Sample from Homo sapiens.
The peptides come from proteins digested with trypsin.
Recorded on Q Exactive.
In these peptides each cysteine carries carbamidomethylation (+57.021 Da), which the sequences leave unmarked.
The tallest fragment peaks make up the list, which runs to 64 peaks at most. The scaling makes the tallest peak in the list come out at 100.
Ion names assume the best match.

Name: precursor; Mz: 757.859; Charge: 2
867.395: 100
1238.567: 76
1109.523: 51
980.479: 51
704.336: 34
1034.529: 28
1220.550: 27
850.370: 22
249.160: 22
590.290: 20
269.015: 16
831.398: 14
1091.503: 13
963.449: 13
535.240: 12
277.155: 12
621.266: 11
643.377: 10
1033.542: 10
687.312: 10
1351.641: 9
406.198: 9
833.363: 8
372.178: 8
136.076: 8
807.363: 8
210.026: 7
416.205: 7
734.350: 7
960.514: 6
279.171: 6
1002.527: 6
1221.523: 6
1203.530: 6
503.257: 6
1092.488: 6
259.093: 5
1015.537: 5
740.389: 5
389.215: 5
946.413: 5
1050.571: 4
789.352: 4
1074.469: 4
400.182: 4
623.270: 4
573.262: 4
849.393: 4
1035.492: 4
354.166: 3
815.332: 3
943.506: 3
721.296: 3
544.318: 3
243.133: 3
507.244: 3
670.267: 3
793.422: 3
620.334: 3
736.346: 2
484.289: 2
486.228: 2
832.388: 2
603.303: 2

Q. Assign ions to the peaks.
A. 389.215: y3; 503.257: y4; 590.290: y5; 704.336: y6; 867.395: y7; 980.479: y8; 1109.523: y9; 1238.567: y10; 1351.641: y11; 277.155: b2; 406.198: b3; 535.240: b4; 486.228: y4-17; 573.262: y5-17; 687.312: y6-17; 849.393: y7-18; 850.370: y7-17; 963.449: y8-17; 1091.503: y9-18; 1092.488: y9-17; 1220.550: y10-18; 249.160: a2; 507.244: a4; 243.133: internal LQ(deam); 259.093: internal Q(deam)E; 354.166: internal LQ(deam)E-18; 372.178: internal LQ(deam)E; 136.076: Imm-Y

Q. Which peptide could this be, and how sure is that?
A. YLQ(deam)EIYNSNNQK, 0.99

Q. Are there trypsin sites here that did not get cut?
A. No, none.

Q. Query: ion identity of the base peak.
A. m/z 867.395 is y7: the last 7 residues (YNSNNQK), charge 1+.

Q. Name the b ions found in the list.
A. b2, b3 and b4.

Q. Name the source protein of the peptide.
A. Fibrinogen gamma chain (FGG, P02679), residues 135 to 146.